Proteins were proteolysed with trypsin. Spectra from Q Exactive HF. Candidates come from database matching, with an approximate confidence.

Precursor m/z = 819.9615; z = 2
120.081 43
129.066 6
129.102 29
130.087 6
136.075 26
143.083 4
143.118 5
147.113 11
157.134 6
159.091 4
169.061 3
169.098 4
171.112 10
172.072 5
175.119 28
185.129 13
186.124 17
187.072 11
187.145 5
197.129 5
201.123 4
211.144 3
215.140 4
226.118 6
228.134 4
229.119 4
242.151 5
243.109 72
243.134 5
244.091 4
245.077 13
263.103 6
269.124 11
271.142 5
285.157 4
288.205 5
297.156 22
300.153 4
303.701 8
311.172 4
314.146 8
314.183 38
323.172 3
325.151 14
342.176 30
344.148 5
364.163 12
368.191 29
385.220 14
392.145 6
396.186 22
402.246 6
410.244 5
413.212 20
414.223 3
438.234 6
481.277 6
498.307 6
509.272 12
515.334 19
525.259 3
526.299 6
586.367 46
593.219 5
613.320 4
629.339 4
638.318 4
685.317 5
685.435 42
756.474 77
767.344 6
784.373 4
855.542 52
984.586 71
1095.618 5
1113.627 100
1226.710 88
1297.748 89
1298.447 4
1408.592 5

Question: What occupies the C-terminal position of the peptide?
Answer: Arginine (R)

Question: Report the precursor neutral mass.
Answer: Using (m/z − 1.00728) × 2, the mass is 1637.908 Da.

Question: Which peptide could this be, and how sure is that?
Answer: AGNVALEEVAVALNIR
P(correct): 99%

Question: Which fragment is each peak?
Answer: 175.119 y1, 288.205 y2, 402.246 y3, 515.334 y4, 586.367 y5, 685.435 y6, 756.474 y7, 855.542 y8, 984.586 y9, 1113.627 y10, 1226.710 y11, 1297.748 y12, 129.066 b2, 243.109 b3, 342.176 b4, 413.212 b5, 526.299 b6, 385.220 y3-NH3, 498.307 y4-NH3, 1095.618 y10-H2O, 325.151 b4-NH3, 396.186 b5-NH3, 509.272 b6-NH3, 638.318 b7-NH3, 314.183 a4, 143.118 int. VA-CO, 157.134 int. AL-CO, 171.112 int. VA, 172.072 int. GN, 185.129 int. AL, 201.123 int. EV-CO, 215.140 int. LE-CO, 228.134 int. LN, 229.119 int. EV, 242.151 int. AVA, 243.134 int. LE, 271.142 int. GNV, 285.157 int. NVA, 300.153 int. EVA

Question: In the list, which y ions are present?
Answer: y1, y2, y3, y4, y5, y6, y7, y8, y9, y10, y11 and y12.

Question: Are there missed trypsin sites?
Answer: It has none.

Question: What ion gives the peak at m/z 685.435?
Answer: m/z 685.435 corresponds to y6, i.e. the last 6 residues (VALNIR), charge 1+.

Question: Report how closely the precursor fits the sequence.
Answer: Taking 819.9623 as the calculated m/z, the error equals -1.0 ppm.